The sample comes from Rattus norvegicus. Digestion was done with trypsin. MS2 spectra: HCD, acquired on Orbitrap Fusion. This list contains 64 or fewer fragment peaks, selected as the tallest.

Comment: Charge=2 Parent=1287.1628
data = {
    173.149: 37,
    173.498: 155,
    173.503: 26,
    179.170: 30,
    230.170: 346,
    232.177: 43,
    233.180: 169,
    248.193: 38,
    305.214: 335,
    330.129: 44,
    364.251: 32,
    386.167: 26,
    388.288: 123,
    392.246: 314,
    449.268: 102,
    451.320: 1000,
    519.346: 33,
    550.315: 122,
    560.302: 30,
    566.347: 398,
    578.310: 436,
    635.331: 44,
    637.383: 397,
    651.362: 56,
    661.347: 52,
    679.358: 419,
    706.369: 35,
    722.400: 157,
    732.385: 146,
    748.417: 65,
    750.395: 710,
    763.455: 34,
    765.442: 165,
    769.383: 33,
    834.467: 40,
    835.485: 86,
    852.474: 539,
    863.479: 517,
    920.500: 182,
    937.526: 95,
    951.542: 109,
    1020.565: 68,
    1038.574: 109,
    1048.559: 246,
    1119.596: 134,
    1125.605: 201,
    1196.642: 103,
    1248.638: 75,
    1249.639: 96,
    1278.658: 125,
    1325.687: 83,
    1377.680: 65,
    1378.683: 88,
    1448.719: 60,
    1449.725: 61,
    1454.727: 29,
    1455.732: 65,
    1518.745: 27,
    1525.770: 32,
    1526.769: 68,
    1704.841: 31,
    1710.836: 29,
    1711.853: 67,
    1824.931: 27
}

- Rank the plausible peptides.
    [+304.2071]-SGETALGQAEEASSVSQADK[+304.2071], 99%

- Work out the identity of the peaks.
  {"451.320": "y1", "566.347": "y2", "637.383": "y3", "765.442": "y4", "852.474": "y5", "951.542": "y6", "1038.574": "y7", "1125.605": "y8", "1196.642": "y9", "1325.687": "y10", "1454.727": "y11", "1525.770": "y12", "1710.836": "y14", "392.246": "b1", "449.268": "b2", "578.310": "b3", "679.358": "b4", "750.395": "b5", "863.479": "b6", "920.500": "b7", "1048.559": "b8", "1119.596": "b9", "1248.638": "b10", "1377.680": "b11", "1448.719": "b12", "748.417": "y4-17", "834.467": "y5-18", "1020.565": "y7-18", "560.302": "b3-18", "661.347": "b4-18", "732.385": "b5-18", "364.251": "a1", "550.315": "a3", "651.362": "a4", "722.400": "a5", "835.485": "a6", "1278.658": "parent-17^2", "330.129": "internal AEE", "386.167": "internal GQAE", "305.214": "cleaved tag", "1249.639": "b10 13C", "1378.683": "b11 13C", "1449.725": "b12 13C"}

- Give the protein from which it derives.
  A-kinase anchor protein 5 (Akap5, P24587), residues 300 to 319.

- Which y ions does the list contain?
  y1, y2, y3, y4, y5, y6, y7, y8, y9, y10, y11, y12 and y14.

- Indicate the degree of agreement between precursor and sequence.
  Referenced to the computed m/z of 1287.1630, the error is -0.1 ppm.